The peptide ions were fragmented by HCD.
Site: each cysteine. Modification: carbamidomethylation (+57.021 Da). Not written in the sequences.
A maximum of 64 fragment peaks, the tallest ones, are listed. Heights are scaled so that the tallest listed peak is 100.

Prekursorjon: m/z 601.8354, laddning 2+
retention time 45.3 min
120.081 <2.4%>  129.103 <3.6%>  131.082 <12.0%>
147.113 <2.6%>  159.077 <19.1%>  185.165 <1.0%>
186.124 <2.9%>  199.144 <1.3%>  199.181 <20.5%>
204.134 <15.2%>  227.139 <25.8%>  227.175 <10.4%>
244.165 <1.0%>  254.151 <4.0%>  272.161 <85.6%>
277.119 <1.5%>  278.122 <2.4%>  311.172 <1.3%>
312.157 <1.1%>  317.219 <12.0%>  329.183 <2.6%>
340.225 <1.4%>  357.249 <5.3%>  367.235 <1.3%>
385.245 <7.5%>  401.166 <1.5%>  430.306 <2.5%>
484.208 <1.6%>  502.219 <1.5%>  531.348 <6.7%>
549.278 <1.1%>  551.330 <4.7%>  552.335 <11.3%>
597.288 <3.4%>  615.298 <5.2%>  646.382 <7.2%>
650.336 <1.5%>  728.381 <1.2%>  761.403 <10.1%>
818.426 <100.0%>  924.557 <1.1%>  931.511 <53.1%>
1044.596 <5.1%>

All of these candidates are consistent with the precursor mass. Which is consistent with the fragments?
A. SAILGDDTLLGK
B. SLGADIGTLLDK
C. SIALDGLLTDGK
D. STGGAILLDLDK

Answer: A
The counts of b and y ions that match are 13 for A, 3 for B, 7 for C and 1 for D.

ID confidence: 99%
Peak annotations: 129.103 = y1-H2O, 131.082 = a2, 147.113 = y1, 159.077 = b2, 186.124 = y2-H2O, 199.181 = int. IL-CO, 204.134 = y2, 227.175 = int. IL, 244.165 = a3, 254.151 = b3-H2O, 272.161 = b3, 317.219 = y3, 357.249 = a4, 367.235 = b4-H2O, 385.245 = b4, 401.166 = int. LGDD, 430.306 = y4, 531.348 = y5, 646.382 = y6, 761.403 = y7, 818.426 = y8, 931.511 = y9, 1044.596 = y10